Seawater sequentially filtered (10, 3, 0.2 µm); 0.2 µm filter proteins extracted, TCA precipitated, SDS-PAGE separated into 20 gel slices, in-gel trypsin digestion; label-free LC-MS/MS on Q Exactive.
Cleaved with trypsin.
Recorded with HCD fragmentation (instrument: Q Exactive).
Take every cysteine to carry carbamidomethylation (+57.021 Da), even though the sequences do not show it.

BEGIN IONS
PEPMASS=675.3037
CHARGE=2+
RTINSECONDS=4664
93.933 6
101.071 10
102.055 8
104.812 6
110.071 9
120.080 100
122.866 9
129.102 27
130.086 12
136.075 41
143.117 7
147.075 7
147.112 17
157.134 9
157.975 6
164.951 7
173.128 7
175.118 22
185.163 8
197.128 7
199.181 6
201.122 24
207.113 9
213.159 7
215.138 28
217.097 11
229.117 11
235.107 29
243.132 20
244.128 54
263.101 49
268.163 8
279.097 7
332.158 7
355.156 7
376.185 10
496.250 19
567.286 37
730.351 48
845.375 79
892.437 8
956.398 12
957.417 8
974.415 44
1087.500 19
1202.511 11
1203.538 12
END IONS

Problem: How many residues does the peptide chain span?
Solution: 11 residues in total.

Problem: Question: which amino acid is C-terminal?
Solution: Arginine, R.

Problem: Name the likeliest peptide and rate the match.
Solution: FDLEDYAGTYR - 99%

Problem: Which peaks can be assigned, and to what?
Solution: {"120.080": "imm(F)", "845.375": "y7+", "263.101": "b2+", "730.351": "y6+", "974.415": "y8+", "136.075": "imm(Y)", "567.286": "y5+", "235.107": "a2+", "215.138": "int. LE-CO", "201.122": "int. DL-CO", "175.118": "y1+", "243.132": "int. LE", "496.250": "y4+", "1087.500": "y9+", "956.398": "y8-H2O+", "229.117": "int. DL", "376.185": "b3+", "102.055": "imm(E)", "279.097": "int. DY"}

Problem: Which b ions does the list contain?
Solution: b2 and b3.

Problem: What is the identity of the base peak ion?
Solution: m/z 120.080 is identified as imm(F), representing the immonium ion of phenylalanine.